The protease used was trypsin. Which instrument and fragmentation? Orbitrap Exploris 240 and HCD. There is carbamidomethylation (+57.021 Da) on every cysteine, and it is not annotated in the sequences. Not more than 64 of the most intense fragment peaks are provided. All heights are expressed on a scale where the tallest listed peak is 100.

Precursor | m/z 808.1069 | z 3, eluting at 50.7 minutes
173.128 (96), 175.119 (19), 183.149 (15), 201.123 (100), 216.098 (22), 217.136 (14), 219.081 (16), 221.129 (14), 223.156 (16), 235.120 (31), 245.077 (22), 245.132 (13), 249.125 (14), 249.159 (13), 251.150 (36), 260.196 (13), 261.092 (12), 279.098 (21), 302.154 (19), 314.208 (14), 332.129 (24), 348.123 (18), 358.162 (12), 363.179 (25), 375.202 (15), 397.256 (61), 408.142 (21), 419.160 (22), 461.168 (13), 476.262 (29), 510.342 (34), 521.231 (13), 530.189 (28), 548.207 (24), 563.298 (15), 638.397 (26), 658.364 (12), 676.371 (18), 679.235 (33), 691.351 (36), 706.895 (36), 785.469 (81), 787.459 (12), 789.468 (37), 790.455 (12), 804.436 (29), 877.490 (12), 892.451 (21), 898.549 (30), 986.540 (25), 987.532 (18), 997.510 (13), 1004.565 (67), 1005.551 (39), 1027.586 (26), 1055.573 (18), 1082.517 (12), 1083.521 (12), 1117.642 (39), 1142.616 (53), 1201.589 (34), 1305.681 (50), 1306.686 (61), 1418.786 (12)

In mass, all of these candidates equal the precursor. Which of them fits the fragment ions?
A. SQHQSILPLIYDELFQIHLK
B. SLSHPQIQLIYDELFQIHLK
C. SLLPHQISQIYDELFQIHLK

Answer: C
Matched b and y ion counts: 13 for A, 13 for B and 16 for C.

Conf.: 0.99
Assignments:
  173.128 a2
  201.123 b2
  216.098 SQ internal
  223.156 IH-CO internal
  235.120 PH internal
  245.077 DE internal
  251.150 IH internal
  260.196 y2
  279.098 YD internal
  314.208 b3
  358.162 DEL internal
  363.179 PHQ internal
  397.256 y3
  408.142 YDE internal
  476.262 LPHQ internal
  510.342 y4
  563.298 y9-NH3++
  638.397 y5
  658.364 b6-H2O
  676.371 b6
  691.351 PHQISQ internal
  785.469 y6
  789.468 b7
  898.549 y7
  986.540 b9-H2O
  987.532 b9-NH3
  997.510 y16-H2O++
  1004.565 b9
  1027.586 y8
  1117.642 b10
  1142.616 y9
  1305.681 y10
  1306.686 y10 isotope
  1418.786 y11